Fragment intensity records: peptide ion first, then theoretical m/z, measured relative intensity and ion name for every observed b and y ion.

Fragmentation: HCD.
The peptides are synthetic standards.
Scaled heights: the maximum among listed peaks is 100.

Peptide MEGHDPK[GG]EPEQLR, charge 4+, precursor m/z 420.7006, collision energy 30
```
175.119|34.0 (y1)
228.089|6.0 (b4 2+)
261.090|9.0 (b2)
285.602|11.0 (b5 2+)
288.203|41.0 (y2)
303.801|2.0 (b7 3+)
321.682|41.0 (y5 2+)
346.815|2.0 (b8 3+)
379.166|4.0 (b9 3+)
416.262|100.0 (y3)
455.171|7.0 (b4)
519.719|4.0 (b8 2+)
545.304|30.0 (y4)
555.799|29.0 (y8 2+)
570.198|32.0 (b5)
642.357|85.0 (y5)
667.250|3.0 (b6)
771.400|13.0 (y6)
909.388|3.0 (b7)
1013.537|2.0 (y7)
1038.431|2.0 (b8)
```

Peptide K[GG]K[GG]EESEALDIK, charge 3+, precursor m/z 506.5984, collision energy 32
```
147.113|34.0 (y1)
243.145|3.0 (b2 2+)
244.658|1.0 (y4 2+)
260.197|100.0 (y2)
280.176|3.0 (y5 2+)
307.666|4.0 (b3 2+)
372.188|9.0 (b4 2+)
375.224|34.0 (y3)
388.213|3.0 (y7 2+)
415.704|4.0 (b5 2+)
480.225|7.0 (b6 2+)
485.283|12.0 (b2)
488.308|39.0 (y4)
515.744|6.0 (b7 2+)
559.345|94.0 (y5)
614.326|14.0 (b3)
629.799|2.0 (b9 2+)
638.325|4.0 (y10 2+)
686.341|7.0 (b10 2+)
688.388|34.0 (y6)
743.368|11.0 (b4)
775.420|45.0 (y7)
830.400|6.0 (b5)
904.462|10.0 (y8)
959.443|4.0 (b6)
1030.480|6.0 (b7)
1033.505|4.0 (y9)
1258.591|2.0 (b9)
```

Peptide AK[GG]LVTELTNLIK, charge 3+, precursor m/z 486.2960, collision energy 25
```
147.113|19.0 (y1)
260.197|11.0 (y2)
314.195|11.0 (b5 2+)
351.231|18.0 (y6 2+)
427.266|25.0 (b3)
487.324|27.0 (y4)
526.335|44.0 (b4)
588.372|100.0 (y5)
599.346|7.0 (b10 2+)
627.382|23.0 (b5)
701.456|91.0 (y6)
756.425|64.0 (b6)
830.498|41.0 (y7)
869.509|9.0 (b7)
931.546|29.0 (y8)
1197.684|8.0 (b10)
```

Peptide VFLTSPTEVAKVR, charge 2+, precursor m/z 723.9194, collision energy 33
```
175.119|8.0 (y1)
247.144|76.0 (b2)
274.187|2.0 (y2)
360.228|13.0 (b3)
401.743|1.0 (y7 2+)
402.282|3.0 (y3)
450.269|24.0 (y8 2+)
461.276|5.0 (b4)
473.319|7.0 (y4)
493.785|19.0 (y9 2+)
544.309|9.0 (y10 2+)
548.308|1.0 (b5)
572.388|9.0 (y5)
600.851|11.0 (y11 2+)
674.385|6.0 (y12 2+)
701.430|5.0 (y6)
802.478|8.0 (y7)
899.531|100.0 (y8)
986.563|56.0 (y9)
1087.611|68.0 (y10)
1200.695|33.0 (y11)
1347.763|2.0 (y12)
```

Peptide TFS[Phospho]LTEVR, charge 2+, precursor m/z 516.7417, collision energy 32
```
175.119|100.0 (y1)
249.123|37.0 (b2)
274.187|52.0 (y2)
403.230|27.0 (y3)
504.278|91.0 (y4)
617.362|58.0 (y5)
784.360|46.0 (y6)
```

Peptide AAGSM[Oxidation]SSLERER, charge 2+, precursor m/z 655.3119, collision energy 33
```
143.081|37.1 (b2)
175.119|100.0 (y1)
200.103|25.7 (b3)
287.135|20.0 (b4)
304.162|25.7 (y2)
395.214|22.9 (y6 2+)
438.730|28.6 (y7 2+)
460.263|45.7 (y3)
503.735|5.7 (b10 2+)
512.248|5.7 (y8 2+)
584.275|34.3 (y10 2+)
589.305|5.7 (y4)
619.793|14.3 (y11 2+)
702.389|5.7 (y5)
789.421|8.6 (y6)
850.361|5.7 (b9)
876.453|14.3 (y7)
1006.462|17.1 (b10)
1135.505|31.4 (b11)
```

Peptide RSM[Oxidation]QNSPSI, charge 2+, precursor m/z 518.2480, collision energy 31
```
132.102|13.0 (y1)
219.134|14.0 (y2)
244.140|2.0 (b2)
316.187|63.0 (y3)
317.142|6.0 (b5 2+)
360.658|35.0 (b6 2+)
391.176|9.0 (b3)
403.219|6.0 (y4)
409.185|2.0 (b7 2+)
452.701|3.0 (b8 2+)
519.234|11.0 (b4)
633.277|27.0 (b5)
720.309|100.0 (b6)
904.394|22.0 (b8)
```

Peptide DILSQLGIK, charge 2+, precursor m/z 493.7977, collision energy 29
```
147.113|3.0 (y1)
229.118|56.0 (b2)
317.218|7.0 (y3)
342.202|3.0 (b3)
379.742|2.0 (y7 2+)
430.302|6.0 (y4)
558.361|6.0 (y5)
645.393|41.0 (y6)
670.377|2.0 (b6)
758.477|100.0 (y7)
```

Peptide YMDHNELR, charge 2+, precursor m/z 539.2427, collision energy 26
```
175.119|12.0 (y1)
288.203|39.0 (y2)
295.111|12.0 (b2)
334.677|35.0 (y5 2+)
392.191|61.0 (y6 2+)
410.138|7.0 (b3)
417.246|6.0 (y3)
457.711|56.0 (y7 2+)
531.289|30.0 (y4)
547.197|8.0 (b4)
661.240|4.0 (b5)
668.347|33.0 (y5)
783.374|100.0 (y6)
790.282|23.0 (b6)
903.367|6.0 (b7)
914.415|14.0 (y7)
```

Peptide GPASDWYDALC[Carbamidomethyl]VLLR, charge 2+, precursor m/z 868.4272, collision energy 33
```
155.081|70.0 (b2)
175.119|52.0 (y1)
226.119|36.0 (b3)
288.203|13.0 (y2)
313.151|18.0 (b4)
401.287|17.0 (y3)
428.178|16.0 (b5)
500.355|16.0 (y4)
660.386|22.0 (y5)
773.470|29.0 (y6)
844.507|98.0 (y7)
959.534|96.0 (y8)
1122.598|100.0 (y9)
1308.677|69.0 (y10)
1423.704|29.0 (y11)
1510.736|20.0 (y12)
1581.773|6.0 (y13)
```

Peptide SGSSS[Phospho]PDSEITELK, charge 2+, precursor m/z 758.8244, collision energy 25
```
145.061|9.0 (b2)
147.113|21.0 (y1)
232.093|23.0 (b3)
260.197|26.0 (y2)
389.239|10.0 (y3)
490.287|42.0 (y4)
516.266|5.0 (y9 2+)
603.371|18.0 (y5)
643.282|9.0 (y11 2+)
686.798|19.0 (y12 2+)
732.414|12.0 (y6)
819.446|13.0 (y7)
934.473|5.0 (y8)
1027.362|6.0 (b10)
1031.526|100.0 (y9)
1198.524|16.0 (y10)
1285.556|6.0 (y11)
1370.536|4.0 (b13)
```